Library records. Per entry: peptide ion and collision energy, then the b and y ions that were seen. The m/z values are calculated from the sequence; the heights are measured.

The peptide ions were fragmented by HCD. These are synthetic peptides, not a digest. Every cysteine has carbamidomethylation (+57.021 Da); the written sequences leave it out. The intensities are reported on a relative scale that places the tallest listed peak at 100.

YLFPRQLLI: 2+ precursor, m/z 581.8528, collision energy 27
1. 132.10 <13> [y1]
2. 245.19 <15> [y2]
3. 277.15 <69> [b2]
4. 370.24 <4> [y6²⁺]
5. 403.22 <3> [b6²⁺]
6. 424.22 <7> [b3]
7. 443.78 <14> [y7²⁺]
8. 459.76 <5> [b7²⁺]
9. 739.48 <94> [y6]
10. 805.44 <8> [b6]
11. 886.55 <100> [y7]
12. 918.52 <34> [b7]
13. 999.63 <10> [y8]
14. 1031.60 <19> [b8]

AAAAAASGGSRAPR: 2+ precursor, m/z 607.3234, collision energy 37
1. 143.08 <33> [b2]
2. 175.12 <20> [y1]
3. 214.12 <100> [b3]
4. 285.16 <85> [b4]
5. 356.19 <28> [b5]
6. 536.29 <27> [y12²⁺]
7. 858.45 <20> [y9]
8. 929.49 <35> [y10]

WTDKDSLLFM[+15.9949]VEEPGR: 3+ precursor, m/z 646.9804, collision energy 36
1. 165.10 <2> [y3²⁺]
2. 175.12 <20> [y1]
3. 232.14 <2> [y2]
4. 288.13 <2> [b2]
5. 329.19 <88> [y3]
6. 458.24 <42> [y4]
7. 490.73 <2> [y8²⁺]
8. 587.28 <82> [y5]
9. 646.28 <4> [b5]
10. 686.35 <100> [y6]
11. 733.32 <6> [b6]
12. 833.38 <30> [y7]
13. 846.40 <24> [b7]
14. 959.48 <27> [b8]
15. 980.45 <14> [y8]
16. 1106.55 <8> [b9]

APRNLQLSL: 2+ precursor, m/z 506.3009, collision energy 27
1. 132.10 <33> [y1]
2. 219.13 <95> [y2]
3. 276.67 <1> [b5²⁺]
4. 325.20 <1> [b3]
5. 332.22 <14> [y3]
6. 340.70 <41> [b6²⁺]
7. 397.24 <25> [b7²⁺]
8. 439.24 <3> [b4]
9. 440.75 <21> [b8²⁺]
10. 460.28 <2> [y4]
11. 470.78 <3> [y8²⁺]
12. 552.33 <15> [b5]
13. 680.38 <100> [b6]
14. 793.47 <95> [b7]
15. 843.50 <2> [y7]
16. 880.50 <16> [b8]

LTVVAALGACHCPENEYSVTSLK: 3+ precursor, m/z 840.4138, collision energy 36
1. 147.11 <81> [y1]
2. 215.14 <74> [b2]
3. 260.20 <39> [y2]
4. 314.21 <31> [b3]
5. 347.23 <52> [y3]
6. 448.28 <78> [y4]
7. 547.34 <18> [y5]
8. 634.38 <48> [y6]
9. 782.36 <15> [y13²⁺]
10. 797.44 <20> [y7]
11. 926.40 <14> [y16²⁺]
12. 982.95 <33> [y17²⁺]
13. 1053.98 <41> [y19²⁺]
14. 1103.52 <17> [y20²⁺]
15. 1266.62 <100> [y11]
16. 1426.65 <39> [y12]

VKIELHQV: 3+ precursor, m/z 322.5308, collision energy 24
1. 118.09 <27> [y1]
2. 228.17 <17> [b2]
3. 246.14 <8> [y2]
4. 341.25 <5> [b3]
5. 360.72 <21> [b6²⁺]
6. 383.20 <12> [y3]
7. 424.75 <28> [b7²⁺]
8. 433.76 <100> [y7²⁺]
9. 470.30 <5> [b4]
10. 496.29 <12> [y4]
11. 583.38 <5> [b5]
12. 625.33 <18> [y5]
13. 720.44 <26> [b6]
14. 738.41 <16> [y6]

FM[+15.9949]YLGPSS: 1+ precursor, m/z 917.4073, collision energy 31
1. 193.08 <1> [y2]
2. 290.13 <26> [y3]
3. 295.11 <64> [b2]
4. 347.16 <30> [y4]
5. 458.17 <100> [b3]
6. 460.24 <19> [y5]
7. 571.26 <22> [b4]
8. 623.30 <23> [y6]
9. 628.28 <19> [b5]
10. 770.34 <1> [y7]

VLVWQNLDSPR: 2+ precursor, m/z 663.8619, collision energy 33
1. 175.12 <4> [y1]
2. 213.16 <100> [b2]
3. 272.17 <10> [y2]
4. 312.23 <17> [b3]
5. 359.20 <33> [y3]
6. 415.21 <2> [y7²⁺]
7. 474.23 <15> [y4]
8. 498.31 <5> [b4]
9. 508.25 <9> [y8²⁺]
10. 557.79 <2> [y9²⁺]
11. 587.31 <10> [y5]
12. 614.33 <1> [y10²⁺]
13. 626.37 <1> [b5]
14. 701.36 <45> [y6]
15. 740.41 <1> [b6]
16. 829.42 <50> [y7]
17. 853.49 <1> [b7]
18. 1015.50 <75> [y8]
19. 1114.56 <35> [y9]
20. 1227.65 <2> [y10]

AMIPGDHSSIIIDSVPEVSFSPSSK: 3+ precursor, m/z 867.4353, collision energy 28
1. 147.11 <1> [y1]
2. 203.08 <15> [b2]
3. 234.14 <1> [y2]
4. 316.17 <9> [b3]
5. 321.18 <1> [y3]
6. 418.23 <15> [y4]
7. 505.26 <10> [y5]
8. 532.77 <58> [y10²⁺]
9. 561.78 <11> [b11²⁺]
10. 582.30 <2> [y11²⁺]
11. 618.33 <6> [b12²⁺]
12. 652.33 <5> [y6]
13. 675.84 <4> [b13²⁺]
14. 719.36 <6> [b14²⁺]
15. 722.33 <1> [b7]
16. 739.36 <12> [y7]
17. 768.89 <1> [b15²⁺]
18. 796.41 <1> [y15²⁺]
19. 817.42 <1> [b16²⁺]
20. 838.43 <11> [y8]
21. 896.39 <2> [b9]
22. 967.47 <4> [y9]
23. 1009.48 <10> [b10]
24. 1048.52 <1> [b20²⁺]
25. 1064.53 <100> [y10]
26. 1122.56 <19> [b11]
27. 1143.07 <2> [y22²⁺]
28. 1163.59 <2> [y11]
29. 1235.65 <3> [b12]
30. 1250.63 <2> [y12]
31. 1350.67 <2> [b13]
32. 1365.65 <3> [y13]
33. 1437.70 <3> [b14]
34. 1478.74 <1> [y14]
35. 1536.77 <5> [b15]

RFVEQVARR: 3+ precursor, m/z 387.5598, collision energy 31
1. 175.12 <73> [y1]
2. 201.63 <5> [y3²⁺]
3. 251.17 <7> [y4²⁺]
4. 266.65 <3> [b4²⁺]
5. 304.18 <33> [b2]
6. 315.20 <39> [y5²⁺]
7. 330.68 <3> [b5²⁺]
8. 331.22 <2> [y2]
9. 379.72 <10> [y6²⁺]
10. 402.26 <23> [y3]
11. 403.25 <60> [b3]
12. 429.25 <26> [y7²⁺]
13. 493.78 <11> [b8²⁺]
14. 501.33 <9> [y4]
15. 502.79 <100> [y8²⁺]
16. 532.29 <83> [b4]
17. 629.38 <3> [y5]
18. 660.35 <35> [b5]
19. 758.43 <4> [y6]
20. 759.41 <4> [b6]
21. 830.45 <9> [b7]
22. 857.50 <2> [y7]

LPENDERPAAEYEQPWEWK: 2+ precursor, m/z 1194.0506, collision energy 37
1. 147.11 <24> [y1]
2. 211.14 <12> [b2]
3. 333.19 <100> [y2]
4. 462.23 <19> [y3]
5. 569.26 <9> [b5]
6. 611.79 <6> [b11²⁺]
7. 648.31 <15> [y4]
8. 693.32 <8> [b12²⁺]
9. 745.37 <57> [y5]
10. 757.84 <15> [b13²⁺]
11. 821.87 <8> [b14²⁺]
12. 854.40 <21> [b7]
13. 909.93 <7> [y14²⁺]
14. 1022.49 <6> [b9]
15. 1093.53 <9> [b10]
16. 1222.57 <22> [b11]
17. 1514.68 <44> [b13]
18. 1642.73 <31> [b14]

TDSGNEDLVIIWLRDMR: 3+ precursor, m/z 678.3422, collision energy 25
1. 217.08 <28> [b2]
2. 304.11 <4> [b3]
3. 306.16 <12> [y2]
4. 551.81 <6> [y8²⁺]
5. 601.35 <6> [y9²⁺]
6. 657.89 <8> [y10²⁺]
7. 715.40 <22> [y11²⁺]
8. 779.92 <12> [y12²⁺]
9. 836.95 <13> [y13²⁺]
10. 864.43 <2> [b15²⁺]
11. 865.46 <32> [y14²⁺]
12. 908.97 <100> [y15²⁺]
13. 966.49 <10> [y16²⁺]